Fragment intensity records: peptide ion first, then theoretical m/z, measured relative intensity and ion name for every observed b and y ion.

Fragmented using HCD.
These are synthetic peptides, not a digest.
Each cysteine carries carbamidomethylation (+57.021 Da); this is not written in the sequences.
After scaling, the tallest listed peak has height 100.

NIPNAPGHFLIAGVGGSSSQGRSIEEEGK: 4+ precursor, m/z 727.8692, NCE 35
<peaks>
* 147.113 -> 54.2 y1
* 204.134 -> 100.0 y2
* 228.134 -> 44.8 b2
* 333.177 -> 22.3 y3
* 462.219 -> 19.2 y4
* 610.299 -> 7.1 y11^2+
* 653.815 -> 12.2 y12^2+
* 697.331 -> 8.2 y13^2+
* 725.842 -> 13.6 y14^2+
* 749.045 -> 6.9 y22^3+
* 754.353 -> 75.4 y15^2+
* 800.403 -> 30.5 y24^3+
* 801.400 -> 13.0 b8
* 803.887 -> 13.9 y16^2+
* 824.082 -> 10.0 y25^3+
* 832.398 -> 64.3 y17^2+
* 845.439 -> 7.4 b18^2+
* 867.916 -> 51.7 y18^2+
* 894.447 -> 37.9 y27^3+
* 924.458 -> 24.4 y19^2+
* 981.000 -> 18.8 y20^2+
* 981.495 -> 15.5 b21^2+
* 1004.501 -> 8.9 y9
* 1054.535 -> 19.8 y21^2+
* 1200.101 -> 14.9 y24^2+
* 1450.677 -> 6.6 y14
* 1507.698 -> 12.6 y15
</peaks>

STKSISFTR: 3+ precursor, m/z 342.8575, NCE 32
<peaks>
* 159.095 -> 1.0 b3^2+
* 175.119 -> 100.0 y1
* 189.087 -> 8.2 b2
* 212.121 -> 1.9 y3^2+
* 255.637 -> 0.9 y4^2+
* 276.167 -> 70.4 y2
* 317.182 -> 10.4 b3
* 404.214 -> 21.4 b4
* 419.743 -> 1.5 y7^2+
* 423.235 -> 69.1 y3
* 470.267 -> 6.2 y8^2+
* 510.267 -> 68.8 y4
* 604.330 -> 1.2 b6
* 623.351 -> 7.6 y5
* 710.383 -> 26.2 y6
</peaks>

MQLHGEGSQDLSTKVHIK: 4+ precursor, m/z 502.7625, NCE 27
<peaks>
* 147.113 -> 54.9 y1
* 255.628 -> 6.6 b4^2+
* 260.106 -> 18.8 b2
* 260.197 -> 10.5 y2
* 348.660 -> 6.0 b6^2+
* 406.753 -> 10.9 y7^2+
* 463.295 -> 32.0 y8^2+
* 520.809 -> 5.5 y9^2+
* 542.230 -> 36.2 b10^2+
* 545.953 -> 33.5 y15^3+
* 567.271 -> 6.2 b5
* 583.648 -> 96.8 y16^3+
* 584.838 -> 7.8 y10^2+
* 624.419 -> 8.2 y5
* 626.334 -> 100.0 y17^3+
* 656.865 -> 20.4 y12^2+
* 696.313 -> 7.7 b6
* 725.467 -> 9.3 y6
* 749.897 -> 35.7 y14^2+
* 812.499 -> 19.2 y7
* 818.426 -> 9.1 y15^2+
* 874.923 -> 5.8 b16^2+
</peaks>

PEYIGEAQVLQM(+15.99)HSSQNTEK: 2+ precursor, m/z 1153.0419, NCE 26
<peaks>
* 390.166 -> 63.1 b3
* 491.246 -> 19.7 y4
* 503.250 -> 51.0 b4
* 689.314 -> 48.1 b6
* 706.337 -> 22.5 y6
* 760.351 -> 52.0 b7
* 793.369 -> 53.1 y7
* 873.410 -> 12.0 y15^2+
* 888.410 -> 55.6 b8
* 901.921 -> 65.5 y16^2+
* 930.428 -> 45.2 y8
* 958.463 -> 49.1 y17^2+
* 987.478 -> 100.0 b9
* 1015.468 -> 15.2 b18^2+
* 1039.994 -> 90.7 y18^2+
* 1077.463 -> 42.7 y9
* 1079.989 -> 93.4 b19^2+
* 1100.562 -> 51.1 b10
* 1205.521 -> 60.6 y10
* 1228.621 -> 19.9 b11
* 1318.606 -> 71.4 y11
* 1417.674 -> 18.1 y12
* 1512.715 -> 13.0 b13
* 1545.733 -> 19.7 y13
* 1616.770 -> 12.7 y14
</peaks>

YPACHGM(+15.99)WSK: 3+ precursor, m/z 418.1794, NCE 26
<peaks>
* 147.113 -> 6.4 y1
* 234.145 -> 3.9 y2
* 261.123 -> 1.9 b2
* 315.129 -> 1.6 b5^2+
* 381.174 -> 3.3 y6^2+
* 420.224 -> 1.6 y3
* 461.189 -> 6.0 y7^2+
* 496.707 -> 22.4 y8^2+
* 545.234 -> 100.0 y9^2+
* 624.281 -> 6.3 y5
* 761.340 -> 5.0 y6
* 921.371 -> 3.3 y7
</peaks>

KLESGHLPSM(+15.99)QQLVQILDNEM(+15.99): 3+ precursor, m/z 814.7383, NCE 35
<peaks>
* 166.053 -> 100.0 y1
* 242.186 -> 5.4 b2
* 295.096 -> 19.4 y2
* 371.229 -> 4.8 b3
* 409.139 -> 8.1 y3
* 524.166 -> 5.3 y4
* 548.776 -> 3.9 b10^2+
* 612.806 -> 14.4 b11^2+
* 637.250 -> 2.9 y5
* 652.341 -> 11.6 b6
* 676.835 -> 46.5 b12^2+
* 733.377 -> 38.9 b13^2+
* 750.334 -> 3.9 y6
* 765.425 -> 43.4 b7
* 782.911 -> 34.3 b14^2+
* 846.941 -> 22.7 b15^2+
* 903.483 -> 6.8 b16^2+
</peaks>

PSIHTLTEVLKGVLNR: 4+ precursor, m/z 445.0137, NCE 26
<peaks>
* 175.119 -> 4.1 y1
* 185.092 -> 2.1 b2
* 218.121 -> 11.2 b4^2+
* 268.645 -> 21.8 b5^2+
* 289.162 -> 5.9 y2
* 298.176 -> 2.2 b3
* 325.187 -> 13.5 b6^2+
* 343.719 -> 16.8 y6^2+
* 375.711 -> 6.1 b7^2+
* 376.896 -> 5.1 y10^3+
* 400.261 -> 7.4 y7^2+
* 402.246 -> 24.7 y3
* 407.240 -> 7.6 b11^3+
* 414.591 -> 2.4 y11^3+
* 426.247 -> 4.3 b12^3+
* 435.235 -> 15.8 b4
* 440.232 -> 20.8 b8^2+
* 448.273 -> 4.7 y12^3+
* 449.795 -> 16.7 y8^2+
* 489.766 -> 11.6 b9^2+
* 493.960 -> 13.7 y13^3+
* 501.314 -> 7.4 y4
* 514.317 -> 13.1 y9^2+
* 531.654 -> 6.4 y14^3+
* 536.283 -> 6.7 b5
* 558.336 -> 75.0 y5
* 560.665 -> 54.8 y15^3+
* 564.840 -> 100.0 y10^2+
* 610.356 -> 2.5 b11^2+
* 621.382 -> 20.9 y11^2+
* 671.906 -> 15.6 y12^2+
* 686.431 -> 18.2 y6
* 799.515 -> 6.2 y7
* 879.457 -> 11.3 b8
* 978.525 -> 9.5 b9
</peaks>

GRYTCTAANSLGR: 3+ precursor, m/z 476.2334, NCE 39
<peaks>
* 175.119 -> 100.0 y1
* 232.140 -> 24.1 y2
* 345.224 -> 17.3 y3
* 432.257 -> 29.3 y4
* 478.241 -> 19.5 b4
* 546.299 -> 57.0 y5
* 617.337 -> 48.4 y6
* 688.374 -> 18.4 y7
</peaks>

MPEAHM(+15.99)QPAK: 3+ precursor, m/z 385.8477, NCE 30
<peaks>
* 147.113 -> 52.1 y1
* 218.150 -> 8.8 y2
* 315.203 -> 59.9 y3
* 364.181 -> 11.7 y6^2+
* 399.700 -> 21.7 y7^2+
* 464.221 -> 12.0 y8^2+
* 512.748 -> 100.0 y9^2+
* 590.297 -> 16.1 y5
* 727.356 -> 18.2 y6
* 798.393 -> 18.5 y7
* 927.435 -> 13.0 y8
</peaks>

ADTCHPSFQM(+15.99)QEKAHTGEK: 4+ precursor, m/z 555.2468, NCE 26
<peaks>
* 147.113 -> 2.0 y1
* 187.071 -> 18.3 b2
* 288.119 -> 1.5 b3
* 385.711 -> 1.4 y7^2+
* 434.225 -> 1.9 y4
* 450.233 -> 0.8 y8^2+
* 483.898 -> 1.0 y12^3+
* 514.262 -> 0.8 y9^2+
* 522.714 -> 0.8 b9^2+
* 545.259 -> 17.3 y14^3+
* 585.209 -> 2.6 b5
* 587.780 -> 3.6 y10^2+
* 590.946 -> 11.5 y15^3+
* 629.270 -> 0.9 b16^3+
* 642.321 -> 1.7 y6
* 644.289 -> 12.7 y16^3+
* 651.809 -> 2.4 y11^2+
* 677.972 -> 100.0 y17^3+
* 691.291 -> 1.3 b18^3+
* 716.314 -> 78.2 y18^3+
* 725.343 -> 3.2 y12^2+
* 768.859 -> 3.0 y13^2+
* 770.416 -> 1.1 y7
* 817.386 -> 27.9 y14^2+
* 885.915 -> 6.9 y15^2+
* 899.458 -> 1.0 y8
* 916.362 -> 0.9 b8
</peaks>

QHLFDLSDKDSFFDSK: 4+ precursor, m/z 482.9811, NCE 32
<peaks>
* 147.113 -> 28.7 y1
* 234.145 -> 100.0 y2
* 248.624 -> 5.2 y4^2+
* 266.125 -> 19.3 b2
* 321.156 -> 5.1 b5^2+
* 349.172 -> 40.3 y3
* 362.186 -> 29.5 b9^3+
* 379.209 -> 28.2 b3
* 478.727 -> 4.5 b8^2+
* 487.235 -> 13.6 y8^2+
* 496.240 -> 42.3 y4
* 526.277 -> 6.1 b4
* 544.748 -> 9.5 y9^2+
* 588.264 -> 52.8 y10^2+
* 641.304 -> 28.9 b5
* 643.309 -> 9.8 y5
* 643.804 -> 3.2 b11^2+
* 644.806 -> 8.0 y11^2+
* 702.320 -> 5.7 y12^2+
* 730.341 -> 13.9 y6
* 754.388 -> 5.2 b6
* 845.368 -> 29.4 y7
* 956.447 -> 3.5 b8
* 973.463 -> 5.7 y8
* 1175.521 -> 3.8 y10
</peaks>

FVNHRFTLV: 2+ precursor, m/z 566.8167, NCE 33
<peaks>
* 118.086 -> 7.0 y1
* 231.170 -> 10.0 y2
* 247.144 -> 20.2 b2
* 327.677 -> 5.3 b5^2+
* 332.218 -> 0.6 y3
* 361.187 -> 3.8 b3
* 386.727 -> 7.4 y6^2+
* 401.211 -> 10.3 b6^2+
* 443.748 -> 19.6 y7^2+
* 451.735 -> 31.6 b7^2+
* 479.286 -> 0.6 y4
* 493.283 -> 11.1 y8^2+
* 498.246 -> 1.5 b4
* 508.277 -> 12.7 b8^2+
* 635.388 -> 18.2 y5
* 654.347 -> 7.9 b5
* 772.446 -> 30.9 y6
* 801.415 -> 3.1 b6
* 886.489 -> 100.0 y7
* 902.463 -> 12.1 b7
* 985.558 -> 9.9 y8
* 1015.547 -> 3.5 b8
</peaks>

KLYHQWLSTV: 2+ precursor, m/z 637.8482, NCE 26
<peaks>
* 118.086 -> 8.6 y1
* 219.134 -> 75.2 y2
* 306.166 -> 26.3 y3
* 405.250 -> 13.3 b3
* 428.727 -> 20.0 b6^2+
* 485.269 -> 84.8 b7^2+
* 528.785 -> 62.3 b8^2+
* 542.309 -> 33.8 b4
* 579.309 -> 66.1 b9^2+
* 605.329 -> 10.5 y5
* 670.367 -> 32.5 b5
* 856.446 -> 32.6 b6
* 870.447 -> 13.3 y7
* 969.531 -> 100.0 b7
* 1033.510 -> 17.9 y8
* 1056.562 -> 60.5 b8
</peaks>